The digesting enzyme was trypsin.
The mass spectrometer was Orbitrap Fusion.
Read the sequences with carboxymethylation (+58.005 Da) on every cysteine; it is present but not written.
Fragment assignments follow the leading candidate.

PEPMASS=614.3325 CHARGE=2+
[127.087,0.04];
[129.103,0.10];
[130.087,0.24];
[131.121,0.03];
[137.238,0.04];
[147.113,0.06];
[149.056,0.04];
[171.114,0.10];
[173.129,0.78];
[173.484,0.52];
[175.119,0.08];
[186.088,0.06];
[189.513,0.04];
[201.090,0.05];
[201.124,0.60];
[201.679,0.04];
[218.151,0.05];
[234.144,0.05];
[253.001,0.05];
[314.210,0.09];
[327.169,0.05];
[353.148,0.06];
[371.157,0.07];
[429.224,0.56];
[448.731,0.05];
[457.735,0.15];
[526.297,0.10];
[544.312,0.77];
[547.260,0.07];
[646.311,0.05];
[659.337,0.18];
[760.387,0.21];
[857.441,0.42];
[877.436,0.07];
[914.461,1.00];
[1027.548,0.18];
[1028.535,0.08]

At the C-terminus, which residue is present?
Lysine, i.e. K.

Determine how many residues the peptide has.
The peptide has 12 residues.

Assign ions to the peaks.
ion	m/z
y1 +K	147.113
y2 +A	218.151
y5 +PTQ	544.312
y6 +D	659.337
y7 +T	760.387
y8 +P	857.441
y8(2+)	429.224
y9 +G	914.461
y9(2+)	457.735
y10 +I	1027.548
b2 +SL	201.124
b3 +I	314.210
y1-H2O	129.103
y1-NH3	130.087
y5-H2O	526.297
y9-H2O(2+)	448.731
a2	173.129
int IG	171.114
int PTQ	327.169
int GPTD	371.157

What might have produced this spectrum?
1. SLIGPTDPTQAK 0.99

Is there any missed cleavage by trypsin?
None.

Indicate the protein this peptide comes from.
NME8 (MEDL_10408, A0A8S3QGN5), residues 499 to 510.

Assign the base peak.
It is y9 at m/z 914.461: the last 9 residues (GPTDPTQAK), charge 1+.

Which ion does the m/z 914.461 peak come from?
m/z 914.461, ion y9, the last 9 residues (GPTDPTQAK), charge 1+.